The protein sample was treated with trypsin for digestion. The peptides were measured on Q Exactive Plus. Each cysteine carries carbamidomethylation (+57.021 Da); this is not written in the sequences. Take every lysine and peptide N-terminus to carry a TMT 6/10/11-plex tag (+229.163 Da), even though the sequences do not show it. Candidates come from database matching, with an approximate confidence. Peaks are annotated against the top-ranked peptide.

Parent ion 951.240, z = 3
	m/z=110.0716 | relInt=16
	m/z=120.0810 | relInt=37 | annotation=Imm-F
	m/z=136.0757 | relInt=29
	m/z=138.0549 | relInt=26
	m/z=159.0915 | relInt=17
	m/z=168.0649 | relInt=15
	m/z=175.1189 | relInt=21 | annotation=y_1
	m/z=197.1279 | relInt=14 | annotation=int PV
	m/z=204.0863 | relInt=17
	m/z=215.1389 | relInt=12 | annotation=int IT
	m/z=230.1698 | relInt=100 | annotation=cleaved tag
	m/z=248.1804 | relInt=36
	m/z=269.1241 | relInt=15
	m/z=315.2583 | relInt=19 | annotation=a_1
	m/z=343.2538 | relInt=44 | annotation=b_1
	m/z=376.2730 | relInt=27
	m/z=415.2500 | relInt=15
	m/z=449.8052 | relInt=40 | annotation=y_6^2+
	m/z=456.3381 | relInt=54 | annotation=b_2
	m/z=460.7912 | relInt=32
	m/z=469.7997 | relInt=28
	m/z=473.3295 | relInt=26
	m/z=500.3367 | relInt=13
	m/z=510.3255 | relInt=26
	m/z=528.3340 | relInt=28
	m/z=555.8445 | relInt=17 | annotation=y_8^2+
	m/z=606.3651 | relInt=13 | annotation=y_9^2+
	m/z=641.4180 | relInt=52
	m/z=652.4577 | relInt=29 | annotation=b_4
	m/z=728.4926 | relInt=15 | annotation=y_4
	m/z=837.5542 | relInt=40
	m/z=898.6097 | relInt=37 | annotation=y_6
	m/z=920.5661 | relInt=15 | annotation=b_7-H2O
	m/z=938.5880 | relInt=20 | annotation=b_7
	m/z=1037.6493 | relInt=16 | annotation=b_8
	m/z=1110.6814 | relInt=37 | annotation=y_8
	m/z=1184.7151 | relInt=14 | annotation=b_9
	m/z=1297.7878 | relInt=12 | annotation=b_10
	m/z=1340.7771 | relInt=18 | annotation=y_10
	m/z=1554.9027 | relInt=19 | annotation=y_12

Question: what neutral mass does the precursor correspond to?
Mass (neutral) 2850.698 Da, computed as (m/z − 1.00728) × 3.

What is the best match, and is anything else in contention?
LLPVGQTVFITIETPDGIPVKR
Posterior probability: 0.99
Competing matches: none found

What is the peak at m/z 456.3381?
m/z 456.3381: b_2, the first 2 residues (LL), charge 1+.

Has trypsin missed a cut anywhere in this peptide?
Cleavage was missed after K21, for a total of 1.

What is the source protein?
Complement C3 (C3, Q2UVX4), residues 155 to 176.